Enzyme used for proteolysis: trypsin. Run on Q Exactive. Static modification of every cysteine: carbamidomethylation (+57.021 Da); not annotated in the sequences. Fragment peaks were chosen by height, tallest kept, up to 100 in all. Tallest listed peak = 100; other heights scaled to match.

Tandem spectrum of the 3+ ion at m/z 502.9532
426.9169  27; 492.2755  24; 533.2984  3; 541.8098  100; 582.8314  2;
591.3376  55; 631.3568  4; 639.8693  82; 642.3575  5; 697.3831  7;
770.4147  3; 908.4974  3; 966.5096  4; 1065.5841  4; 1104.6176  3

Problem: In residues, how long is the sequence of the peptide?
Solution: A total of 13 residues.

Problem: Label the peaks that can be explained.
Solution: y5 = 642.3575, y6 +Q = 770.4147, y8²⁺ +GR = 492.2755, y9²⁺ +V = 541.8098, y10²⁺ +V = 591.3376, y11²⁺ +P = 639.8693, y11³⁺ = 426.9169, y12²⁺ +D = 697.3831, y7-H2O = 908.4974, y8-NH3 = 966.5096, y9-NH3 = 1065.5841, y9-NH3²⁺ = 533.2984, y10-NH3²⁺ = 582.8314, y11-NH3²⁺ = 631.3568

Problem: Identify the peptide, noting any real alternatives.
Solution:
  LDPVVGRQPQIER, confident, 99%